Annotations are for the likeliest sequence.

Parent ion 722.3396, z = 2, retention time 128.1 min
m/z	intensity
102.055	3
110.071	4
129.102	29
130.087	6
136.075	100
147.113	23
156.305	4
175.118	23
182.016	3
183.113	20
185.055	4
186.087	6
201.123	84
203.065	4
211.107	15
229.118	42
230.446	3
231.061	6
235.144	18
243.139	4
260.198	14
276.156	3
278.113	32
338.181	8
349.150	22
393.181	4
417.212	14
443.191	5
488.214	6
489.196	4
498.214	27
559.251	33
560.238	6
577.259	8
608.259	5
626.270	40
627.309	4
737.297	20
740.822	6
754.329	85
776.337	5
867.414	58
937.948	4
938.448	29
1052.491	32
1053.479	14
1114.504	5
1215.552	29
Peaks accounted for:
- 102.055: a1
- 136.075: imm Y
- 175.118: y1
- 186.087: internal-NA
- 201.123: a2
- 211.107: b2-H2O
- 229.118: b2
- 278.113: internal-YN
- 338.181: y2
- 349.150: internal-YNA
- 488.214: b4-H2O
- 489.196: b4-NH3
- 498.214: y3
- 559.251: b5-H2O
- 560.238: b5-NH3
- 577.259: b5
- 608.259: y4-H2O
- 626.270: y4
- 737.297: y5-NH3
- 754.329: y5
- 867.414: y6
- 938.448: y7
- 1052.491: y8
- 1215.552: y9
Putative peptide: EVYNAIQQC[+57.0215]YR, probability 99%
Mods: carbamidomethylation on C9; Molecular formula: C62H94N18O20S; Theoretical neutral mass: 1442.6612 Da; Share of listed intensity explained: 78%; Bond coverage: 9 of 10; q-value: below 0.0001; Neutral mass: 1442.665 Da

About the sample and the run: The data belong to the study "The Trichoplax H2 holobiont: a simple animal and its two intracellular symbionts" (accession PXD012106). Source organism: Trichoplax sp. H2. Experimental condition: material: whole animals. Proteins were subjected to digestion with trypsin. The fragmentation method was HCD, and the measurements were made on Q Exactive.